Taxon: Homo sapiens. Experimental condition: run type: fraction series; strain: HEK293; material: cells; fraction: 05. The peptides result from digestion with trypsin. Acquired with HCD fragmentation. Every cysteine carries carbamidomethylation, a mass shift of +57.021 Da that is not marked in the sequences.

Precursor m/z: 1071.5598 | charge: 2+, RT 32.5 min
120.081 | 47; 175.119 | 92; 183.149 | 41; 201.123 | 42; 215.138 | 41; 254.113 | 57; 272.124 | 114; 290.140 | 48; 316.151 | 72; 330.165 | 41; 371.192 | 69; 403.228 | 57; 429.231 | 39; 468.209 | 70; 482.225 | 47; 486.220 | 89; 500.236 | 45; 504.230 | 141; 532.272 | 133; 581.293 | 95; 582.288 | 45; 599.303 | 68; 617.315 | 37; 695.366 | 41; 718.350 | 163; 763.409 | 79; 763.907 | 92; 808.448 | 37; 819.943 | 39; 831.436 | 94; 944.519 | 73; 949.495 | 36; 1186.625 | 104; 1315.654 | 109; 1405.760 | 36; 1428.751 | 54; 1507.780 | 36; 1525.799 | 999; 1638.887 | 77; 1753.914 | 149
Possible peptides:
- TSTVDLPIENQLLWQ[Deamidated]IDR (prob. 99%)
Modified residues: deamidation on Q15; Molecular formula: C95H152N24O32; Precursor error: +2.1 ppm; Explained intensity: 82%; Protein match: Heat shock 70 kDa protein 4 (HSPA4, P34932); Observed mass: 2141.105 Da
Assigned peaks:
120.081 | 47 [unassigned]; 175.119 | 92 [y1]; 183.149 | 41 [unassigned]; 201.123 | 42 [TV internal]; 215.138 | 41 [unassigned]; 254.113 | 57 [unassigned]; 272.124 | 114 [b3-H2O]; 290.140 | 48 [unassigned]; 316.151 | 72 [TVD internal]; 330.165 | 41 [unassigned]; 371.192 | 69 [b4-H2O]; 403.228 | 57 [y3]; 429.231 | 39 [TVDL internal]; 468.209 | 70 [unassigned]; 482.225 | 47 [unassigned]; 486.220 | 89 [b5-H2O]; 500.236 | 45 [unassigned]; 504.230 | 141 [b5]; 532.272 | 133 [y4]; 581.293 | 95 [unassigned]; 582.288 | 45 [PIENQ internal]; 599.303 | 68 [b6-H2O]; 617.315 | 37 [b6]; 695.366 | 41 [unassigned]; 718.350 | 163 [y5]; 763.409 | 79 [y12^2+]; 763.907 | 92 [y12^2+ M+1]; 808.448 | 37 [unassigned]; 819.943 | 39 [y13^2+]; 831.436 | 94 [y6]; 944.519 | 73 [y7]; 949.495 | 36 [unassigned]; 1186.625 | 104 [y9]; 1315.654 | 109 [y10]; 1405.760 | 36 [unassigned]; 1428.751 | 54 [y11]; 1507.780 | 36 [y12-H2O]; 1525.799 | 999 [y12]; 1638.887 | 77 [y13]; 1753.914 | 149 [y14]